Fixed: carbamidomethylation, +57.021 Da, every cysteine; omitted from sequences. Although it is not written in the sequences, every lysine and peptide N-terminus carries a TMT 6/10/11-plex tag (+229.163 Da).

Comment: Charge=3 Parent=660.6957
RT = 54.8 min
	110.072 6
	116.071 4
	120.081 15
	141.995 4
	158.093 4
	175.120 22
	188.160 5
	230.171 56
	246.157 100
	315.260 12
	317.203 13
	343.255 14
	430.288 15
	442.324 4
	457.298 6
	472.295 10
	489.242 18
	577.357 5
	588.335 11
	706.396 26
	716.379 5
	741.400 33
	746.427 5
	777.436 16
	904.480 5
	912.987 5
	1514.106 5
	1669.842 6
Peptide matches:
- SLFEAIEKDQDAR	99%
Modifications: only the fixed ones
Molecular formula: C81[13C]8H144N20[15N]2O28
Calculated mass: 1979.0730 Da
Error: -3.9 ppm
Explained intensity: 70%
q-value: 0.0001
Observed mass: 1979.065 Da
Residues whose order the peaks leave open: I6-D9, Q10-D11
Ions assigned: 175.12 (y1) | 246.16 (y2) | 489.24 (y4) | 317.20 (b1) | 430.29 (b2) | 577.36 (b3) | 706.40 (b4) | 777.44 (b5) | 746.43 (b9^2) | 158.09 (y1-NH3) | 716.38 (internal-KDQD) | 120.08 (imm. F) | 230.17 (intact tag)

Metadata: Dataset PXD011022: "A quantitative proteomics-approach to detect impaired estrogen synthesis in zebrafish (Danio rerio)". Species sampled: Danio rerio. Zebrafish were exposed for 21 days to the aromatase inhibitor fadrozole at 0, 0.1, 1 and 10 µg/L in a fish short-term reproduction assay to link aromatase inhibition with reproductive effects. Liver and gonad proteomes of each sex were quantified by TMT-6plex, with the dose groups and replicates pooled into one multiplexed run per tissue. Sample conditions: material: liver; time: 21 days exposure. The proteins were cleaved with trypsin. What were the spectra measured on? Q Exactive.